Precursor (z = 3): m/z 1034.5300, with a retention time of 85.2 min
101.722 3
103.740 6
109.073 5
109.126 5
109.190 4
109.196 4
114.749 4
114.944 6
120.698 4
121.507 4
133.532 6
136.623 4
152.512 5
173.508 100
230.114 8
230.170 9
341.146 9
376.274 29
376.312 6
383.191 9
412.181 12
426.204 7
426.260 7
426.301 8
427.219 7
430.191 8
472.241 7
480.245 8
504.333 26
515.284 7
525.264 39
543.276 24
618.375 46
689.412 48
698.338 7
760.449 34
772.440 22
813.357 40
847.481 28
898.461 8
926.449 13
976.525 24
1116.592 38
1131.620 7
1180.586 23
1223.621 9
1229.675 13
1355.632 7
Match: AGTEALPDGLSVEDILNLLGM(ox)ESAANQK(tmt)
Chance of being right: 90%
PTMs: oxidation on M21 and a TMT 6/10/11-plex tag on K28
Formula: C129[13C]4H222N33[15N]O48S
Matched intensity: 52%
From protein: Secretogranin-2 (SCG2, P13521)
Protein positions: 422-449
Taxon: Homo sapiens
Observed mass: 3100.568 Da
Order taken from the database: A1-T3, E4-A5, P7-D14, I15-L19, G20-M21
Ions assigned:
101.722 3 ?
103.740 6 ?
109.073 5 ?
109.126 5 ?
109.190 4 ?
109.196 4 ?
114.749 4 ?
114.944 6 ?
120.698 4 ?
121.507 4 ?
133.532 6 ?
136.623 4 ?
152.512 5 ?
173.508 100 ?
230.114 8 b3+
230.170 9 intact tag
341.146 9 b4-H2O+
376.274 29 y1+
376.312 6 ?
383.191 9 int LPDG
412.181 12 b5-H2O+
426.204 7 ?
426.260 7 ?
426.301 8 ?
427.219 7 ?
430.191 8 b5+
472.241 7 ?
480.245 8 ?
504.333 26 y2+
515.284 7 a6+
525.264 39 b6-H2O+
543.276 24 b6+
618.375 46 y3+
689.412 48 y4+
698.338 7 ?
760.449 34 y5+
772.440 22 ?
813.357 40 ?
847.481 28 y6+
898.461 8 ?
926.449 13 ?
976.525 24 y7+
1116.592 38 ?
1131.620 7 ?
1180.586 23 y9+
1223.621 9 ?
1229.675 13 ?
1355.632 7 b14+

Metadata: Taxonomy: Homo sapiens. Recorded for this sample: material: pituitary tumour tissue; clinical group: non-functioning pituitary tumour; extract: TiO2 phosphopeptide enrichment; tmt channels: non-invasive/non-recurrent (126), invasive (127, 129), recurrent (130); fraction: bRPLC fraction 7. For digestion, trypsin was used. Instrument: LTQ Orbitrap; fragmentation: HCD.